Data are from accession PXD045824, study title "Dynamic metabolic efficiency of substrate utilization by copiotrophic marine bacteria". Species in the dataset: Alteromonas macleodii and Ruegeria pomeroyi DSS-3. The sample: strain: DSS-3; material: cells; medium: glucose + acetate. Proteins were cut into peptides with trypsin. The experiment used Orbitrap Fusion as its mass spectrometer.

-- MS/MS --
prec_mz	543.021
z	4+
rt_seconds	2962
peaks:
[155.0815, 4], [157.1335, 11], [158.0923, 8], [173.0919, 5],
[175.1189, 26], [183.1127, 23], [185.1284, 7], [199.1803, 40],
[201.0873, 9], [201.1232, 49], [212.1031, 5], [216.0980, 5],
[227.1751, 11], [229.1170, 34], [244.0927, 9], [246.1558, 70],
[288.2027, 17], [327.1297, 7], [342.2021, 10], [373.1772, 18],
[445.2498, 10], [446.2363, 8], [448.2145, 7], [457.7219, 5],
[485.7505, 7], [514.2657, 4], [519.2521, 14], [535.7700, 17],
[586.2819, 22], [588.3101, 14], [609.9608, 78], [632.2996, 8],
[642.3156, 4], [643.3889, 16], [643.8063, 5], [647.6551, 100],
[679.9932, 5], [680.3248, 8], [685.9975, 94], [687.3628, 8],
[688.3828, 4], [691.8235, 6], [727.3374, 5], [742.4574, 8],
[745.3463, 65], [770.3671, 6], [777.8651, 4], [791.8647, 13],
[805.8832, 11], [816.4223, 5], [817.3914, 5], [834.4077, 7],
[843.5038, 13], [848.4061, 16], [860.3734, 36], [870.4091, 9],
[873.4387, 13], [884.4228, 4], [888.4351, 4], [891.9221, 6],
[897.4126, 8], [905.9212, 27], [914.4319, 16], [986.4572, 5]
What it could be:
1. LDIAEANRTDRPGQGEAEAR [0.99]
Modifications: none
Theoretical neutral mass: 2168.0570 Da
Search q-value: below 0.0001
Protein match: Cytochrome c-type biogenesis protein CycH (cycH, Q5LQY3)
Species: Ruegeria pomeroyi
Order not shown by the fragments: E5-R8, T9-D10, P12-Q14, G15-E16, A17-E18
Interpreted peaks:
m/z 175.1189: y1
m/z 246.1558: y2
m/z 446.2363: y4
m/z 632.2996: y6
m/z 914.4319: y9
m/z 457.7219: y9(2+)
m/z 535.7700: y10(2+)
m/z 643.8063: y12(2+)
m/z 586.2819: y16(3+)
m/z 609.9608: y17(3+)
m/z 647.6551: y18(3+)
m/z 685.9975: y19(3+)
m/z 229.1170: b2
m/z 342.2021: b3
m/z 158.0923: y1-NH3
m/z 897.4126: y9-NH3
m/z 770.3671: y14-NH3(2+)
m/z 805.8832: y15-NH3(2+)
m/z 870.4091: y16-NH3(2+)
m/z 905.9212: y17-NH3(2+)
m/z 201.1232: a2
m/z 155.0815: internal-PG
m/z 157.1335: internal-IA-CO
m/z 173.0919: internal-AE-CO
m/z 185.1284: internal-IA
m/z 201.0873: internal-AE
Looks chimeric with: LIDPEAGTDR (2+), giving b2 227.1751, y4 448.2145, y5 519.2521, y7 745.3463, y8 860.3734